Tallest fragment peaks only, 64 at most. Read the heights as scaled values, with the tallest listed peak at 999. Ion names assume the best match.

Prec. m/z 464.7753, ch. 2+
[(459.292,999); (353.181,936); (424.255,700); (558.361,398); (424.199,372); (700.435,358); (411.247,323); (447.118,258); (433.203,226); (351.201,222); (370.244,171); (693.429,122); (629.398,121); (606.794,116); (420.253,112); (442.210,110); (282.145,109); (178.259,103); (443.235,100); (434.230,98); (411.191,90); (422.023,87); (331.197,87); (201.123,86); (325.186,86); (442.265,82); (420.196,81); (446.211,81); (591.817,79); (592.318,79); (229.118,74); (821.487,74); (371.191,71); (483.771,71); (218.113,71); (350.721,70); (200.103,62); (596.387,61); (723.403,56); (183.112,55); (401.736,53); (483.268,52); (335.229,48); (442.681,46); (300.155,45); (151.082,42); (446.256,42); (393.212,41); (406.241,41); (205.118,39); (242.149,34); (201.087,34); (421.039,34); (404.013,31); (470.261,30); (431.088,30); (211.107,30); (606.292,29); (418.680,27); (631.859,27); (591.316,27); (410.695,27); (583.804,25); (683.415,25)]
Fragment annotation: y2 at 218.113 | y3 at 331.197 | y4 at 459.292 | y5 at 558.361 | y6 at 629.398 | y7 at 700.435 | y7++ at 350.721 | b2 at 229.118 | b3 at 300.155 | b4 at 371.191 | b5 at 470.261 | b8++ at 420.253 | y2-H2O at 200.103 | y2-NH3 at 201.087 | y4-NH3 at 442.265 | b2-H2O at 211.107 | b3-H2O at 282.145 | b4-H2O at 353.181 | b7-H2O at 693.429 | b8-H2O at 821.487 | b8-H2O++ at 411.247 | a2 at 201.123 | int. IQ at 242.149 | int. KIQ at 370.244
Assignment: EVAAVKIQA
Est. probability: 0.99
Other possibilities: none close
Mods: none | Elemental formula: C41H73N11O13 | Precursor mass error: -3.1 ppm | Order not fixed by the main ion series: E1-V2

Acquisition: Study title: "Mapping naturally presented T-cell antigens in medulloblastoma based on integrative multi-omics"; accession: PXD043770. Derived from Homo sapiens. The samples were not digested with a protease. Measured on Orbitrap Fusion Lumos (CID).